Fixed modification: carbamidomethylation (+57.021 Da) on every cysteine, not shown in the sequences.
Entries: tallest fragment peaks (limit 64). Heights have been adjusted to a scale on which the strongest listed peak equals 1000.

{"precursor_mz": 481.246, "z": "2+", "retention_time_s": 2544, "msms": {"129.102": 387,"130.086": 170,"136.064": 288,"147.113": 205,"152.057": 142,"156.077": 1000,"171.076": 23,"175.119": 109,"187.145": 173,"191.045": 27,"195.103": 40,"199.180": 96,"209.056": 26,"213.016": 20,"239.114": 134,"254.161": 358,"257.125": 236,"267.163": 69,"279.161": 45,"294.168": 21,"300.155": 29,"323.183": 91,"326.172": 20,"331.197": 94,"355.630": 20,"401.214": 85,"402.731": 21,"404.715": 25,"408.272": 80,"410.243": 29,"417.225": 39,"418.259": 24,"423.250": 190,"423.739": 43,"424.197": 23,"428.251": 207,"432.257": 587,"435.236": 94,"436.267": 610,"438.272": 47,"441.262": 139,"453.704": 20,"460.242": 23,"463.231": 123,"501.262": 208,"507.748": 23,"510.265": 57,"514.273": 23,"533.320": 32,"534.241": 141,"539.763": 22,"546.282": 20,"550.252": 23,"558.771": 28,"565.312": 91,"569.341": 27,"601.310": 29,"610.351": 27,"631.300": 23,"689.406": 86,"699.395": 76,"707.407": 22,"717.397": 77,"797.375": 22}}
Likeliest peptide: RPS(+79.97)LPPSK
P(correct): 0.99
Modified residues: phosphorylation on S3
Calculated monoisotopic mass: 960.4794 Da
Intensity explained: 43%
Cleavages seen: 4 of 7
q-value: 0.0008
Precursor neutral mass: 960.477 Da
Peak identities: y1-H2O = 129.102, y1-NH3 = 130.086, y1 = 147.113, b2 = 254.161, b5-H3PO4 2+ = 267.163, b3-H3PO4 = 323.183, y3 = 331.197, y4-H2O = 410.243, y4 = 428.251, prec-H3PO4 2+ = 432.257, b4-H3PO4 = 436.267, b5-H3PO4 = 533.320, b4 = 534.241, y6-H3PO4 = 610.351, b5 = 631.300, y7-H3PO4 = 707.407, b7-H3PO4 = 717.397, b7-H2O = 797.375

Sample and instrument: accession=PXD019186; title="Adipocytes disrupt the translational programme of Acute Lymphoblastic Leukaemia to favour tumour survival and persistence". Sample source (organism): Homo sapiens. Digest: trypsin. Which instrument? Q Exactive.